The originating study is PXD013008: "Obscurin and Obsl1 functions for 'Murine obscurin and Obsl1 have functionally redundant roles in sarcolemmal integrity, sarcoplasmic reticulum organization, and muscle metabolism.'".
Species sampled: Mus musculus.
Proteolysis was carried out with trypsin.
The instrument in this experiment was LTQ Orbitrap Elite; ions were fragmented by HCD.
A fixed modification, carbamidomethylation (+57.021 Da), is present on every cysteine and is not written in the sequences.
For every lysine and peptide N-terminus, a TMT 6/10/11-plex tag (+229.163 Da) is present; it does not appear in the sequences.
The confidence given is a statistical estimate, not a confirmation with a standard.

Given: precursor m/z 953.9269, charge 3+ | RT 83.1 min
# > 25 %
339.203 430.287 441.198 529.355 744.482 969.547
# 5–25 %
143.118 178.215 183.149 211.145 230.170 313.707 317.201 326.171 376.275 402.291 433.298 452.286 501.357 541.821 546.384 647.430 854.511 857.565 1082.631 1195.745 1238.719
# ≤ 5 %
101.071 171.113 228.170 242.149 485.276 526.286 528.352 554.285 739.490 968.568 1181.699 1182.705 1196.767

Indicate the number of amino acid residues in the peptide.
Length: 23 residues.

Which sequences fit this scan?
1) SLVPLDDLVGIISLPLQIPTLGK 0.99

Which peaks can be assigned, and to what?
mz,ion
376.28,y1
433.30,y2
546.38,y3
647.43,y4
744.48,y5
857.57,y6
317.20,b1
430.29,b2
529.36,b3
739.49,b5
969.55,b7
1082.63,b8
1181.70,b9
1238.72,b10
402.29,a2
501.36,a3
143.12,int GI-CO
171.11,int GI
183.15,int PL-CO
211.15,int PL
242.15,int LQ
326.17,int PLD
339.20,int PLQ
441.20,int PLDD
452.29,int LPLQ
554.29,int PLDDL
101.07,immonium Q
230.17,whole tag
1182.71,b9 iso1

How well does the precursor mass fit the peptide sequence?
Theoretical m/z = 953.9240, thus error = +3.0 ppm.

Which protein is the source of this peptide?
Ryanodine receptor 1 (Ryr1, E9PZQ0), residues 2460 to 2482.